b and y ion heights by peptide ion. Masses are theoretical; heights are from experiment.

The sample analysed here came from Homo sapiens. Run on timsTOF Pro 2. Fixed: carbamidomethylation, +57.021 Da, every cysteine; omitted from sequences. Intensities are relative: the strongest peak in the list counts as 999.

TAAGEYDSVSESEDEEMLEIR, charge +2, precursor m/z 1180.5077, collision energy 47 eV
(301.151,869) <b4>
(417.246,856) <y3>
(530.330,515) <y4>
(661.370,527) <y5>
(708.284,788) <b7>
(894.384,484) <b9>
(919.455,577) <y7>
(1034.482,391) <y8>
(1163.525,999) <y9>

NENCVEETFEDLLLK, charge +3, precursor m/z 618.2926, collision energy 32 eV
(244.093,999) <b2>
(358.136,143) <b3>
(486.365,533) <y4>
(518.166,776) <b4>
(601.392,62) <y5>
(617.235,509) <b5>
(730.435,814) <y6>
(746.277,276) <b6>
(875.320,614) <b7>
(877.503,376) <y7>
(976.368,323) <b8>
(978.551,319) <y8>
(1107.593,281) <y9>
(1236.636,247) <y10>

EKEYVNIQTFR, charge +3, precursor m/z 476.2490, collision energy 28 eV
(423.235,827) <y3>
(550.251,351) <b4>
(551.294,999) <y4>
(649.319,340) <b5>
(649.349,534) <y10 2+>
(664.378,355) <y5>
(763.362,519) <b6>
(778.421,523) <y6>
(876.446,293) <b7>

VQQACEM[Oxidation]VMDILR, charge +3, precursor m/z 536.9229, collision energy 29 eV
(516.314,559) <y4>
(647.354,999) <y5>
(716.303,322) <b6>
(746.423,396) <y6>
(863.339,726) <b7>
(893.458,412) <y7>

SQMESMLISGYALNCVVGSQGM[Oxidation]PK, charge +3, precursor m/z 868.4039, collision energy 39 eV
(244.166,999) <y2>
(391.201,509) <y3>
(410.205,683) <y8 2+>
(448.222,225) <y4>
(476.181,636) <b4>
(563.213,280) <b5>
(576.281,628) <y5>
(596.776,825) <y11 2+>
(653.318,517) <y12 2+>
(663.313,505) <y6>
(694.253,861) <b6>
(720.334,833) <y7>
(798.879,849) <y15 2+>
(807.338,426) <b7>
(819.403,636) <y8>
(842.395,604) <y16 2+>
(918.471,351) <y9>
(920.422,652) <b8>
(1007.454,395) <b9>
(1078.502,363) <y10>
(1129.037,470) <y21 2+>
(1194.557,205) <y22 2+>
(1298.576,529) <b12>
(1305.629,225) <y12>

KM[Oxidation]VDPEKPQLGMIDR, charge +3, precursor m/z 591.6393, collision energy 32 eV
(375.206,486) <b3>
(403.230,122) <y3>
(465.247,454) <y8 2+>
(490.233,440) <b4>
(529.295,713) <y9 2+>
(534.270,283) <y4>
(587.286,224) <b5>
(591.292,450) <y5>
(593.816,664) <y10 2+>
(642.342,454) <y11 2+>
(699.856,818) <y12 2+>
(704.376,615) <y6>
(716.328,538) <b6>
(749.390,409) <y13 2+>
(799.899,517) <b14 2+>
(822.908,419) <y14 2+>
(832.435,999) <y7>
(844.423,954) <b7>
(929.487,901) <y8>
(1057.582,381) <y9>
(1283.678,276) <y11>

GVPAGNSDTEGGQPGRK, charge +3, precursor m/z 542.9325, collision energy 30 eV
(229.148,683) <y4 2+>
(457.288,974) <y4>
(465.244,999) <y9 2+>
(566.273,769) <y11 2+>
(585.347,485) <y5>
(642.368,341) <y6>
(651.805,554) <y13 2+>
(687.324,607) <y14 2+>
(699.390,478) <y7>
(735.850,528) <y15 2+>
(799.358,370) <b9>
(828.432,237) <y8>

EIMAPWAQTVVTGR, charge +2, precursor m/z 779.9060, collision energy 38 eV
(232.140,245) <y2>
(243.134,402) <b2>
(333.188,411) <y3>
(374.174,686) <b3>
(432.257,407) <y4>
(445.212,820) <b4>
(531.325,320) <y5>
(542.264,192) <b5>
(632.373,519) <y6>
(728.344,148) <b6>
(760.431,437) <y7>
(799.381,143) <b7>
(831.468,657) <y8>
(927.439,98) <b8>
(1017.548,264) <y9>
(1028.487,103) <b9>
(1114.600,999) <y10>
(1127.555,80) <b10>
(1185.637,147) <y11>
(1226.624,86) <b11>
(1316.678,78) <y12>
(1327.672,97) <b12>

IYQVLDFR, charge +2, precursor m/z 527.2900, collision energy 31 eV
(322.187,370) <y2>
(405.213,387) <b3>
(437.214,299) <y3>
(550.298,441) <y4>
(649.367,999) <y5>
(777.425,797) <y6>
(940.489,307) <y7>

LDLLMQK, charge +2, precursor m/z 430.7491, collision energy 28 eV
(229.118,888) <b2>
(275.171,671) <y2>
(342.202,846) <b3>
(406.212,777) <y3>
(455.286,639) <b4>
(519.296,819) <y4>
(586.327,751) <b5>
(632.380,999) <y5>
(747.407,656) <y6>

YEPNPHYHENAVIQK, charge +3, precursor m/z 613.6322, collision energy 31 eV
(293.113,392) <b2>
(388.255,381) <y3>
(619.817,621) <y10 2+>
(668.344,489) <y11 2+>
(676.786,531) <b11 2+>
(773.892,999) <y13 2+>
(801.446,409) <y7>
(938.505,333) <y8>
(1167.485,236) <b9>

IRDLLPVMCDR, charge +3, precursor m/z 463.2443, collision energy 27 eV
(389.173,564) <y6 2+>
(450.177,623) <y3>
(498.303,999) <b4>
(581.217,521) <y4>
(611.388,833) <b5>
(680.285,795) <y5>
(777.338,569) <y6>
(807.509,774) <b7>